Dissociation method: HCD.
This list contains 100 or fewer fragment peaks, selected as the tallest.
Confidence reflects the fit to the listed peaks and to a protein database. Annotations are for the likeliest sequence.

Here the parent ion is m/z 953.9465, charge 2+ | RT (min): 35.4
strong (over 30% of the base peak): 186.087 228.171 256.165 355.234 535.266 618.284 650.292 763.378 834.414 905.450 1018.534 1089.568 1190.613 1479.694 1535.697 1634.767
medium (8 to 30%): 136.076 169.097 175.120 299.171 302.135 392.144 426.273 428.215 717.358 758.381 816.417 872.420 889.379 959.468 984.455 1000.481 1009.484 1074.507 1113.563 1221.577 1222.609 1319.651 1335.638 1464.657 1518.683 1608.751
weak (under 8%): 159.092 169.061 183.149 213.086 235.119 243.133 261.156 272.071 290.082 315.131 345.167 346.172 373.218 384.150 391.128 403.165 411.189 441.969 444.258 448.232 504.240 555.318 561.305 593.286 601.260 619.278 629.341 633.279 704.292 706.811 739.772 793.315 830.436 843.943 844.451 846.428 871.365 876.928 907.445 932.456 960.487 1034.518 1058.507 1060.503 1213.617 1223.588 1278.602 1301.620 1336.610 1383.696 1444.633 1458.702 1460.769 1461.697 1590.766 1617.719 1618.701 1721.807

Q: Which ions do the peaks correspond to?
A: y1 +R (175.120), y3 +C(+57.02)L (448.232), y4 +S (535.266), y5 +N(+0.98) (650.292), y6 +L (763.378), y7 +A (834.414), y8 +A (905.450), y9 +I (1018.534), y10 +A (1089.568), y11 +T (1190.613), y12 +E (1319.651), y13 +C(+57.02) (1479.694), y14 +E (1608.751), y15 +L (1721.807), b2 +GQ (186.087), b3 +L (299.171), b4 +E (428.215), b8 (889.379), y13-H2O (1461.697), b2-NH3 (169.061), b4-NH3 (411.189), b8-H2O (871.365), b9-H2O (984.455), internal LE (243.133), internal AIA (256.165), internal EC(+57.02)-H2O (272.071), internal EC(+57.02) (290.082), internal ETA (302.135), internal C(+57.02)ET (391.128), internal LEC(+57.02) (403.165)

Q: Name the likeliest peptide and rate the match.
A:
1. GQLEC(+57.02)ETAIAALN(+0.98)SC(+57.02)LR (0.90)

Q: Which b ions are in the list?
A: b2, b3, b4 and b8.

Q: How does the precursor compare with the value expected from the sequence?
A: A theoretical m/z of 953.9535 puts the error at -7.3 ppm.